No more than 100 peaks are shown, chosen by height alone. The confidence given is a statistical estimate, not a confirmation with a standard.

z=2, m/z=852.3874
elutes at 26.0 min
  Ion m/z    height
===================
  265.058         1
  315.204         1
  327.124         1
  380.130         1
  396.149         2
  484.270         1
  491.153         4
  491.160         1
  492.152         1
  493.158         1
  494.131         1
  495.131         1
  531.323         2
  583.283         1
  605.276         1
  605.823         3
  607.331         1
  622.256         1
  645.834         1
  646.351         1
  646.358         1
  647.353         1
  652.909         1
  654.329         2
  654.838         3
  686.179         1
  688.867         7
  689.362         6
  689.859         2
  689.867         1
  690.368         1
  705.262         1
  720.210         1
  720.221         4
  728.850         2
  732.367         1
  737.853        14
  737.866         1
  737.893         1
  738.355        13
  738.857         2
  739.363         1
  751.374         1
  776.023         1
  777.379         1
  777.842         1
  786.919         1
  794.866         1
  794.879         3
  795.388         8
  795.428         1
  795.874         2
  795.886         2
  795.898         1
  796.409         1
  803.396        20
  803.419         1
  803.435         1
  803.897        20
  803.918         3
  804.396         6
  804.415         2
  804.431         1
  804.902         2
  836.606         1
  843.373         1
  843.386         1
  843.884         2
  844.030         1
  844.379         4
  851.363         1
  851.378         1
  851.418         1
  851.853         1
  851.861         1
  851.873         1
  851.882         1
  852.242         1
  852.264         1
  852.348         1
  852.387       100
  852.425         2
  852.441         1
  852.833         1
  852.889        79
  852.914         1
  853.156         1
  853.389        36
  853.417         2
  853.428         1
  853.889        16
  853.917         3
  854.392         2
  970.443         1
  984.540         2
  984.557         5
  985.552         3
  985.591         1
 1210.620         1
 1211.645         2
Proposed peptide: DNPS[Phospho]PEPQLDDIKR (confident)
Modified residues: phosphorylation on S4
Mass error: +2.3 ppm
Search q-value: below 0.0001
Species: Homo sapiens
Residues the ladder does not order: P5-E6, P7-L9, D11-R14
Annotation:
- PS[Phospho] internal, 265.06
- b3, 327.12
- b4-H3PO4, 396.15
- y8-NH3^2+, 484.27
- PS[Phospho]PE internal, 491.15
- PS[Phospho]PE internal 13C, 492.15
- b4, 494.13
- y4, 531.32
- y10^2+, 605.82
- b6-H3PO4, 622.26
- y5, 646.35
- y12-H3PO4^2+, 688.87
- b6, 720.22
- y12-H2O^2+, 728.85
- y12^2+, 737.85
- y12^2+ 13C, 738.36
- y12^2+ 13C2, 738.86
- y12^2+ 13C3, 739.36
- y13^2+, 794.87
- parent-H3PO4^2+, 803.40
- parent-H3PO4^2+ 13C, 803.90
- parent-H3PO4^2+ 13C2, 804.40
- parent-H3PO4^2+ 13C3, 804.90
- parent-H2O^2+, 843.39
- parent-NH3^2+, 843.88
- parent^2+, 852.39
- y8, 984.54
- y10, 1210.62

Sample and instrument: The sample comes from Homo sapiens. Digestion: trypsin.